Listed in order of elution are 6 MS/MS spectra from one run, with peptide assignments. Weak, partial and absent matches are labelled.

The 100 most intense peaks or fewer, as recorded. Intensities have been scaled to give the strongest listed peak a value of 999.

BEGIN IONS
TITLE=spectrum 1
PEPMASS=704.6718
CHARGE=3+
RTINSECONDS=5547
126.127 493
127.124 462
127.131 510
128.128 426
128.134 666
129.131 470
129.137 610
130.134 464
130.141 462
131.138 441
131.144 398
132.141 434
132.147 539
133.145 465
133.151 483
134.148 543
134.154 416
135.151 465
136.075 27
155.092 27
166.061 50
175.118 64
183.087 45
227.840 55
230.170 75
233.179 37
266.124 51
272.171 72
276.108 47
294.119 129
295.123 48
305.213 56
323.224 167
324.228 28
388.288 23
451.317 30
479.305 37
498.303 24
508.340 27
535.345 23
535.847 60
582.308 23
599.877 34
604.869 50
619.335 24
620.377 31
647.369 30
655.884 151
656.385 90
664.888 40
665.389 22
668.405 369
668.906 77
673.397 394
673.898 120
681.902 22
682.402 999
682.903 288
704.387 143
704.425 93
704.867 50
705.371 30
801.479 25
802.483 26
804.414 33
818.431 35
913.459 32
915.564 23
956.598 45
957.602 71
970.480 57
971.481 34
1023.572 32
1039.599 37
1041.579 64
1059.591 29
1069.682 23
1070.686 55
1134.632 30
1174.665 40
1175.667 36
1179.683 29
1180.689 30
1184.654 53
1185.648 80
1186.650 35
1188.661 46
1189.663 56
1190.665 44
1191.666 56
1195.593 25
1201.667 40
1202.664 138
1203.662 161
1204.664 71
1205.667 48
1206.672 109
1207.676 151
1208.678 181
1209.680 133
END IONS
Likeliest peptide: (tmtpro)-QS(ph)TGSAPQGPAYHGVNR selected as M+1 70% / (tmtpro)-QST(ph)GSAPQGPAYHGVNR selected as M+1 10% / (tmtpro)-QSTGS(ph)APQGPAYHGVNR selected as M+1 5%
Neutral mass: 2110.994 Da (M+1 peak)
What each peak is, taking the likeliest candidate:
tag reporter	126.13
tag reporter	127.12
tag reporter	127.13
tag reporter	128.13
tag reporter	128.13
tag reporter	129.13
tag reporter	129.14
tag reporter	130.13
tag reporter	130.14
tag reporter	131.14
tag reporter	131.14
tag reporter	132.14
tag reporter	132.15
tag reporter	133.15
tag reporter	133.15
tag reporter	134.15
tag reporter	134.15
tag reporter	135.15
Y immonium	136.08
y1	175.12
cleaved tag	305.21
y5	582.31
b6-H3PO4	818.43
y8	913.46
y9	970.48
y9 13C	971.48
y11	1195.59

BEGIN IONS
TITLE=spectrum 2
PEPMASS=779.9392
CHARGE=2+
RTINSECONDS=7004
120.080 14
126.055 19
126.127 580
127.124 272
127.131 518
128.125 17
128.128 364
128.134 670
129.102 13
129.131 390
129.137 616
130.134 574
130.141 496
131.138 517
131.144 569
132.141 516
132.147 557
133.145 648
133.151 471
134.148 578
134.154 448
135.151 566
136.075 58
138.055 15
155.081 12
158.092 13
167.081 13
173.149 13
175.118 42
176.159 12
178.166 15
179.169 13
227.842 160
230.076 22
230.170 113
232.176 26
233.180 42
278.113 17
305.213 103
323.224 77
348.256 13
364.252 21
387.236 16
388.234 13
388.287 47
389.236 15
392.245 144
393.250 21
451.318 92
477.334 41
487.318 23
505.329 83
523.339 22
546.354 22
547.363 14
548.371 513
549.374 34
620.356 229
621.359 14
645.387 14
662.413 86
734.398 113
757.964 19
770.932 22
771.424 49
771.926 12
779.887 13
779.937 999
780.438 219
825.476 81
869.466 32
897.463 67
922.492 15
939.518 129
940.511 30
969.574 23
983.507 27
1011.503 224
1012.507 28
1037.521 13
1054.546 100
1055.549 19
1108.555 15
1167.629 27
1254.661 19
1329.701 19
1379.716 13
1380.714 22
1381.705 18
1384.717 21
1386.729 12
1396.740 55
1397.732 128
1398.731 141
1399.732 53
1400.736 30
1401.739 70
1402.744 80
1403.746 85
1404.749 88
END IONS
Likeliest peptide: (tmtpro)-SIN(deam)NYNPK(tmtpro) 99%
Cleavages seen: 7 of 7; Neutral mass: 1557.864 Da
What each peak is:
tag reporter	126.13
tag reporter	127.12
tag reporter	127.13
tag reporter	128.13
tag reporter	128.13
tag reporter	128.13
tag reporter	129.13
tag reporter	129.14
tag reporter	130.13
tag reporter	130.14
tag reporter	131.14
tag reporter	131.14
tag reporter	132.14
tag reporter	132.15
tag reporter	133.15
tag reporter	133.15
tag reporter	134.15
tag reporter	134.15
tag reporter	135.15
Y immonium	136.08
internal-N(deam)N	230.08
internal-NY	278.11
cleaved tag	305.21
a1	364.25
b1	392.25
b1 13C	393.25
y1	451.32
a2	477.33
b2-H2O	487.32
b2	505.33
y2	548.37
y2 13C	549.37
b3	620.36
b3 13C	621.36
y3-NH3	645.39
y3	662.41
b4	734.40
p-H2O++	770.93
p-NH3++	771.42
p-NH3++ 13C	771.93
p++	779.94
p++ 13C	780.44
y4	825.48
a5	869.47
b5	897.46
y5-NH3	922.49
y5	939.52
a6	983.51
b6	1011.50
b6 13C	1012.51
y6-NH3	1037.52
y6	1054.55
y6 13C	1055.55
b7	1108.56
y7	1167.63

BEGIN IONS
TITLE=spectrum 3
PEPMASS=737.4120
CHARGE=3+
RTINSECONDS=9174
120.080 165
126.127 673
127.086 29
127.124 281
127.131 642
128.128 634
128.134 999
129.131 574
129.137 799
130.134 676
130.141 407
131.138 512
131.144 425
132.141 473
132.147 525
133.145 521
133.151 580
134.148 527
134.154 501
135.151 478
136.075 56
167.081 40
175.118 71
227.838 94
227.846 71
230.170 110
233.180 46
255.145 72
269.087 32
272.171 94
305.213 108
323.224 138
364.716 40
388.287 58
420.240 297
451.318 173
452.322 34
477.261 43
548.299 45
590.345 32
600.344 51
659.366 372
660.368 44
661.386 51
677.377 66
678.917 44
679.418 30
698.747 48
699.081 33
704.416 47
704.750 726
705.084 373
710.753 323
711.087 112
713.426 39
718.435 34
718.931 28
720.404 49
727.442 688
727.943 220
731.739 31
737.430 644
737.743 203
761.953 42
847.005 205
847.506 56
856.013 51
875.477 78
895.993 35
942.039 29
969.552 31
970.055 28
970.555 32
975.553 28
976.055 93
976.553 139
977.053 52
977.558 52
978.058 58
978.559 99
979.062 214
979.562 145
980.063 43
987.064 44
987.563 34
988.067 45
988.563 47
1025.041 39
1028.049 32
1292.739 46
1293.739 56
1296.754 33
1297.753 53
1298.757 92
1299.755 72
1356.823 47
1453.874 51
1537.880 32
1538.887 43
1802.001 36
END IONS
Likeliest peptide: (tmtpro)-N(deam)GIS(ph)PPNK(tmtpro)LSQLPR 90%
Cleavages seen: 9 of 13; Neutral mass: 2209.214 Da
What each peak is:
tag reporter	126.13
tag reporter	127.12
tag reporter	127.13
tag reporter	128.13
tag reporter	128.13
tag reporter	129.13
tag reporter	129.14
tag reporter	130.13
tag reporter	130.14
tag reporter	131.14
tag reporter	131.14
tag reporter	132.14
tag reporter	132.15
tag reporter	133.15
tag reporter	133.15
tag reporter	134.15
tag reporter	134.15
tag reporter	135.15
y1	175.12
y2-NH3	255.15
y2	272.17
cleaved tag	305.21
b1	420.24
b2	477.26
b3	590.35
y5	600.34
b4-H3PO4	659.37
b4-H3PO4 13C	660.37
y9++	678.92
y9++ 13C	679.42
p-H3PO4+++	704.75
p-H3PO4+++ 13C	705.08
y6	713.43
y10-H2O++	718.44
y10-H2O++ 13C	718.93
y10++	727.44
y10++ 13C	727.94
y11-H3PO4++	761.95
y13-H3PO4++	847.01
y13-H3PO4++ 13C	847.51
y13++	895.99
y9	1356.82
y10	1453.87

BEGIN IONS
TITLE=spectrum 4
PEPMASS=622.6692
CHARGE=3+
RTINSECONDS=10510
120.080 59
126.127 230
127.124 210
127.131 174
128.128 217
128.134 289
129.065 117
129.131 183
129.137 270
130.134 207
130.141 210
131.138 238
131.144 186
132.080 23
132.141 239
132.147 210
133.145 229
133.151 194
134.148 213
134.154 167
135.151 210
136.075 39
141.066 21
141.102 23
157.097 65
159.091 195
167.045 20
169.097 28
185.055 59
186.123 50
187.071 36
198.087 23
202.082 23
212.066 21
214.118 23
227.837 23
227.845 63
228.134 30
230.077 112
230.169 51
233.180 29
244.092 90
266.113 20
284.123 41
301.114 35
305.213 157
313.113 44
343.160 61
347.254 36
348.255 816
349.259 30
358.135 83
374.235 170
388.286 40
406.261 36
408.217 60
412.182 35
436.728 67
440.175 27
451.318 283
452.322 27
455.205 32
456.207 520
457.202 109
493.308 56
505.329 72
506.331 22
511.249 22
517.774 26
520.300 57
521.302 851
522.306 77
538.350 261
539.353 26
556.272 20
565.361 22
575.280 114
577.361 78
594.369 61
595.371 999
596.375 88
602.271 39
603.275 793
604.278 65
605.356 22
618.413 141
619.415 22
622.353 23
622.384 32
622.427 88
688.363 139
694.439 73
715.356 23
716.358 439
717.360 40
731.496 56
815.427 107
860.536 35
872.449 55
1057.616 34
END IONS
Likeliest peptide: (tmtpro)-C(triox)FIVGADNVGSK(tmtpro) 90%
Cleavages seen: 9 of 11; Neutral mass: 1864.986 Da
What each peak is:
F immonium	120.08
tag reporter	126.13
tag reporter	127.12
tag reporter	127.13
tag reporter	128.13
tag reporter	128.13
internal-GA	129.07
tag reporter	129.13
tag reporter	129.14
tag reporter	130.13
tag reporter	130.14
tag reporter	131.14
tag reporter	131.14
tag reporter	132.14
tag reporter	132.15
tag reporter	133.15
tag reporter	133.15
tag reporter	134.15
tag reporter	134.15
tag reporter	135.15
internal-VG	157.10
internal-NV-CO	186.12
internal-AD	187.07
internal-DN-CO	202.08
internal-NV	214.12
internal-VGA	228.13
internal-DN	230.08
internal-GAD	244.09
internal-ADN	301.11
cleaved tag	305.21
internal-VGAD	343.16
internal-GADN	358.14
y1	451.32
y1 13C	452.32
b1	456.21
y8-NH3++	517.77
y2	538.35
y2 13C	539.35
a2	575.28
y3-H2O	577.36
y3	595.37
y3 13C	596.38
b2	603.28
b2 13C	604.28
a3	688.36
y4	694.44
b3	716.36
b3 13C	717.36
b4	815.43
b5	872.45

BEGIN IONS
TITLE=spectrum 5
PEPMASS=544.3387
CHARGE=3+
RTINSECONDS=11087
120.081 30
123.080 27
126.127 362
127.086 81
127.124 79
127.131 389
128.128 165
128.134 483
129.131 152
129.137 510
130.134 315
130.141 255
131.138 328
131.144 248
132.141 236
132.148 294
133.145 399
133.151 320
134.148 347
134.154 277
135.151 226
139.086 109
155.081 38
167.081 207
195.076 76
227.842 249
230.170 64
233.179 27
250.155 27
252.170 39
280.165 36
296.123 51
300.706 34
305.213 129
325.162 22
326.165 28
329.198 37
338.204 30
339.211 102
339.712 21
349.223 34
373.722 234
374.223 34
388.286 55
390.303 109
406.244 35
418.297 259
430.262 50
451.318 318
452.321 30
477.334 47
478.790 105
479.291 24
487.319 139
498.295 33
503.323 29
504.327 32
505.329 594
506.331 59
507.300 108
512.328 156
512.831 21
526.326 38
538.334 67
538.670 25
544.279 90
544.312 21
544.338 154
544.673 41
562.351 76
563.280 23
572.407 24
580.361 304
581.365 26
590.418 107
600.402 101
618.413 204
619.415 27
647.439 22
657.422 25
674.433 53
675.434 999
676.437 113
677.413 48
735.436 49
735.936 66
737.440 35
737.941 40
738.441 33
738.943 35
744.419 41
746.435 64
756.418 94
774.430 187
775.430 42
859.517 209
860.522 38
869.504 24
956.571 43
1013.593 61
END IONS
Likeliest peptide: (tmtpro)-LSLGPLS(-h2o)PEK(tmtpro) 90%
Cleavages seen: 9 of 9; Neutral mass: 1629.994 Da
What each peak is:
tag reporter	126.13
internal-GP-CO	127.09
tag reporter	127.12
tag reporter	127.13
tag reporter	128.13
tag reporter	128.13
tag reporter	129.13
tag reporter	129.14
tag reporter	130.13
tag reporter	130.14
tag reporter	131.14
tag reporter	131.14
tag reporter	132.14
tag reporter	132.15
tag reporter	133.15
tag reporter	133.15
tag reporter	134.15
tag reporter	134.15
tag reporter	135.15
internal-S(-h2o)P-CO	139.09
internal-GP	155.08
internal-S(-h2o)P	167.08
internal-PLS(-h2o)	280.17
internal-S(-h2o)PE	296.12
cleaved tag	305.21
y3++	339.21
y3++ 13C	339.71
y4++	373.72
y4++ 13C	374.22
a1	390.30
b1	418.30
y5++	430.26
y1	451.32
y1 13C	452.32
a2	477.33
y6++	478.79
y6++ 13C	479.29
b2-H2O	487.32
y7-H2O++	498.30
b2	505.33
b2 13C	506.33
y7++	507.30
p-H2O+++	538.33
p-H2O+++ 13C	538.67
p+++	544.34
p+++ 13C	544.67
y2-H2O	562.35
y2	580.36
y2 13C	581.37
a3	590.42
b3-H2O	600.40
b3	618.41
b3 13C	619.42
a4	647.44
b4-H2O	657.42
b4	675.43
b4 13C	676.44
y3	677.41
y4	746.44
y5	859.52
y5 13C	860.52
y6	956.57
y7	1013.59

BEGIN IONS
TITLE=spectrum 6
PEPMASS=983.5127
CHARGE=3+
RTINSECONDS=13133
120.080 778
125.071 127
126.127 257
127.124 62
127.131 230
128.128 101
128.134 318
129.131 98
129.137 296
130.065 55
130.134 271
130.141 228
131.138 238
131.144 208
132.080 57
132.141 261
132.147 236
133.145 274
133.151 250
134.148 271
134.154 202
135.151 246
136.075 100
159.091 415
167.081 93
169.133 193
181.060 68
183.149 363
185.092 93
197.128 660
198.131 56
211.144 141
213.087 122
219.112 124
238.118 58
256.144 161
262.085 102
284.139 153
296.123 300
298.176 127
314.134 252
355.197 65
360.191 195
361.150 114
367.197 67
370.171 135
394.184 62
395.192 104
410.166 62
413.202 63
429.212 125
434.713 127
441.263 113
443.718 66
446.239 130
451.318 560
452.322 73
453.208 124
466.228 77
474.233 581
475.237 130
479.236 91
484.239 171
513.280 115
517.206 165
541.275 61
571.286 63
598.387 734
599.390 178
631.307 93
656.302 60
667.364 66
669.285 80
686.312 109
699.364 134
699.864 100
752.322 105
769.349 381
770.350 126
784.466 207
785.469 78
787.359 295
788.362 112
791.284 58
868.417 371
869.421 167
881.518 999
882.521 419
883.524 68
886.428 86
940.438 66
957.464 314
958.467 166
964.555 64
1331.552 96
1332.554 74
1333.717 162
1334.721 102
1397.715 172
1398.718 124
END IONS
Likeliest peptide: no reliable match
Neutral mass: 2947.516 Da

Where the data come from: Derived from Homo sapiens. Recorded for this sample: method: TMTpro 18-plex, Orbitrap HCD MS2. Enzyme: trypsin. Fragmentation: HCD.